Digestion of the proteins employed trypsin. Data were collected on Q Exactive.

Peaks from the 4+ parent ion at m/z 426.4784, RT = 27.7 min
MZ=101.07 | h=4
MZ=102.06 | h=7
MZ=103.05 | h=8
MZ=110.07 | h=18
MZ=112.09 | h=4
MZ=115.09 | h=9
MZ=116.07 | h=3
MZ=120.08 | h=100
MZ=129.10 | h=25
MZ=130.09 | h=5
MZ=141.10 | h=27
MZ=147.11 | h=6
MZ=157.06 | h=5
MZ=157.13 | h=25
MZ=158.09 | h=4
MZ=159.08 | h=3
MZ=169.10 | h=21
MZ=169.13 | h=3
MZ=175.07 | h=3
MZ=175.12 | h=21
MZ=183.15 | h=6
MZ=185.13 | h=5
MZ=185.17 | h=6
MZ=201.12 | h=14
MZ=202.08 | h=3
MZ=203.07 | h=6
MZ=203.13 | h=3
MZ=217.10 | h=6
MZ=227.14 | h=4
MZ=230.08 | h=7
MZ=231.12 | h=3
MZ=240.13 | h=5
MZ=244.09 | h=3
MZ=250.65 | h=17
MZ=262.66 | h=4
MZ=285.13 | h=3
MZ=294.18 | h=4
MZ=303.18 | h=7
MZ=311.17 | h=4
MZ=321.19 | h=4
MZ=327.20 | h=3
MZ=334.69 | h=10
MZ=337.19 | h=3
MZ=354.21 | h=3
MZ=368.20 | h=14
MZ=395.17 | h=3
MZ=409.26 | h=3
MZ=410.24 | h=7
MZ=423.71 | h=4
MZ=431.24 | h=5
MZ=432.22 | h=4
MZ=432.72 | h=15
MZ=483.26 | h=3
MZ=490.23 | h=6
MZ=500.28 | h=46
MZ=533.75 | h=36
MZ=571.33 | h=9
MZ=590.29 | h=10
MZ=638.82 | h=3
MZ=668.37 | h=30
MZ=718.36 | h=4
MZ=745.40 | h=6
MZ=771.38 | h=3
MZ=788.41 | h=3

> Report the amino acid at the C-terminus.
Arginine, written R.

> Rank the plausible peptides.
QKVAPLSDEFREGAR, 99%

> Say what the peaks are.
ion	m/z
a1	101.07
imm. E	102.06
imm. R-NH3	112.09
imm. F	120.08
y1-NH3	158.09
y1	175.12
b2-NH3	240.13
b5²⁺	262.66
y3	303.18
y6²⁺	368.20
b4-H2O	409.26
b4-NH3	410.24
y7-H2O²⁺	423.71
y4	432.22
y7²⁺	432.72
y8²⁺	490.23
y9²⁺	533.75
y10²⁺	590.29
y11²⁺	638.82
y6-NH3	718.36

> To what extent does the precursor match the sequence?
The m/z calculates to 426.4772, so the error is +2.7 ppm.

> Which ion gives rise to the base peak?
At m/z 120.08: imm. F, corresponding to the immonium ion of phenylalanine.

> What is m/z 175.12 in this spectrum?
That peak, m/z 175.12, is y1: the last residue (R), charge 1+.